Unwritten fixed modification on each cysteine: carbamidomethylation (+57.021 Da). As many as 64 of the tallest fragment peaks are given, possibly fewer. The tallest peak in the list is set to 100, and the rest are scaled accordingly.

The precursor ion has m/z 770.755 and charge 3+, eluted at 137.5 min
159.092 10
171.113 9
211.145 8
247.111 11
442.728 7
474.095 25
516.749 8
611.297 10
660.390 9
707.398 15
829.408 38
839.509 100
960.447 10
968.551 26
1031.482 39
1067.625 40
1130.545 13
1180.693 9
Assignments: y8 at 839.509, y9 at 968.551, y10 at 1067.625, y11 at 1180.693, b6 at 611.297, b8 at 829.408, b9 at 960.447, b10 at 1031.482, b11 at 1130.545, internal AV at 171.113, internal PI at 211.145
Candidate: MVHATAFAMAVIVEPIAQAIAR
Confidence in the match: fairly confident, 90%
Alternative assignments: none close
Modified residues: none
Calculated mass: 2309.2388 Da
Bonds covered: 8 of 21
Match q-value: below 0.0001
From protein: NLP/P60 protein (Pden_2708, A1B5J8)
Species: Paracoccus denitrificans
Observed mass: 2309.243 Da

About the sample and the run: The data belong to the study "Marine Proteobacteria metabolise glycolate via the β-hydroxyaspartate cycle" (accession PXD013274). The specimen is from Paracoccus denitrificans PD1222. Conditions of this sample: strain: PD1222; material: cells; time: mid-exponential phase; extract: SDS lysate, tryptic peptides (SP3). The digesting enzyme was trypsin. For these measurements the instrument was Q Exactive.